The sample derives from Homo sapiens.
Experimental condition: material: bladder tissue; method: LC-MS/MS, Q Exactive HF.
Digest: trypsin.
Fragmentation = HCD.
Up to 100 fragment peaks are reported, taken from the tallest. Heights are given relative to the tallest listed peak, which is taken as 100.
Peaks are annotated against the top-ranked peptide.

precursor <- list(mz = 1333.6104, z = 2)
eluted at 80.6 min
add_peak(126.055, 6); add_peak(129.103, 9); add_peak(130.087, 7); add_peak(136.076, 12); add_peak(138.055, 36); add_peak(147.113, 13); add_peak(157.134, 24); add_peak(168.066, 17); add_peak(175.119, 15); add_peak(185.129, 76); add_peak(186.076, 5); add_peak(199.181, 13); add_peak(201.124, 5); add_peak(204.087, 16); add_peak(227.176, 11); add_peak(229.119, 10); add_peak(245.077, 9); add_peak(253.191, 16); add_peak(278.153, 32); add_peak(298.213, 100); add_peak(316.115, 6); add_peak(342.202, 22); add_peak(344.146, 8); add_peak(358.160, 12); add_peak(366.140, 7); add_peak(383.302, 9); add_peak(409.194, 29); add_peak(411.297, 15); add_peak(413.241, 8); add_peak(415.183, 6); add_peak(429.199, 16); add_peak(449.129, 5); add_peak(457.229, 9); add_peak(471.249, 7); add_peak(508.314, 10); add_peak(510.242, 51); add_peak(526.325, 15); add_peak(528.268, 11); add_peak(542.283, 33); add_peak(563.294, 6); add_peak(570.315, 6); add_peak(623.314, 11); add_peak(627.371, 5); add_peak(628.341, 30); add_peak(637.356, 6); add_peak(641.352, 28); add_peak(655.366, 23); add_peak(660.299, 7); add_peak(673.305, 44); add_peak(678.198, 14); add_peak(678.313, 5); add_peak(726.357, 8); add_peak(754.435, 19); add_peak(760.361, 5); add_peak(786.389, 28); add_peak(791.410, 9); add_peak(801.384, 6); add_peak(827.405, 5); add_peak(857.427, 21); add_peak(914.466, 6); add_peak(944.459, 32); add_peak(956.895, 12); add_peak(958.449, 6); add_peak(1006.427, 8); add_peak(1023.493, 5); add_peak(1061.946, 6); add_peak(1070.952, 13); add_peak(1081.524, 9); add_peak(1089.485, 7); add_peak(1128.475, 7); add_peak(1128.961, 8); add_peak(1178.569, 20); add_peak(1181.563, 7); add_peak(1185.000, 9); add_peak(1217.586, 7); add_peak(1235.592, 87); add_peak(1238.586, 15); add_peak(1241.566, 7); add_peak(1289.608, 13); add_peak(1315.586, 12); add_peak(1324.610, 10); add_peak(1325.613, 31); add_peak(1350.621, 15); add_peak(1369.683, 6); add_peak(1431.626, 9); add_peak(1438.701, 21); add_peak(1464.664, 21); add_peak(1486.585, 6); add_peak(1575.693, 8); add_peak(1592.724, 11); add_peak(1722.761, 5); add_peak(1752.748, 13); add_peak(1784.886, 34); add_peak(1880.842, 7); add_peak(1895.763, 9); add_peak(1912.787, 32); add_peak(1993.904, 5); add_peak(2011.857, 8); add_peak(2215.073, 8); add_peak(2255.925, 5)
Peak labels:
b3 298.213
y11 1235.592
b2 185.129
y4 510.242
y5 673.305
y2 278.153
y16 1912.787
y8 944.459
y3 409.194
y6 786.389
a2 157.134
b6 655.366
int LID 342.202
y7 857.427
y13 1464.664
y10 1178.569
b7 754.435
y12 1350.621
b4 411.297
b5 526.325
y18²⁺ 1070.952
y1 147.113
y15 1752.748
int LL-CO 199.181
y16²⁺ 956.895
Imm-Y 136.076
int IDE 358.160
int LL 227.176
y14 1592.724
int ID 229.119
prec-H2O²⁺ 1324.610
b5-H2O 508.314
a4 383.302
int IDEV 457.229
b12 1431.626
y16-NH3 1895.763
y20²⁺ 1185.000
y1-H2O 129.103
y9 1081.524
int DE 245.077
int DEV 344.146
y17 2011.857
y17²⁺ 1006.427
y14-NH3 1575.693
y1-NH3 130.087
y11-H2O 1217.586
b17 1880.842
b6-H2O 637.356
y18-H2O²⁺ 1061.946
b8 914.466
y19 2255.925
b15 1722.761
b18 1993.904
int ID-CO 201.124
a6 627.371
int C[Carbamidomethyl]C[Carbamidomethyl]Q 449.129
Candidate: ALLIDEVC[Carbamidomethyl]C[Carbamidomethyl]QNDGPHSALYTMMK - 0.99
Elemental formula: C112H180N30O37S4
Calculated monoisotopic mass: 2665.2009 Da
Protein's organism: Homo sapiens
Neutral mass: 2665.206 Da
Residues whose order the peaks leave open: A1-L2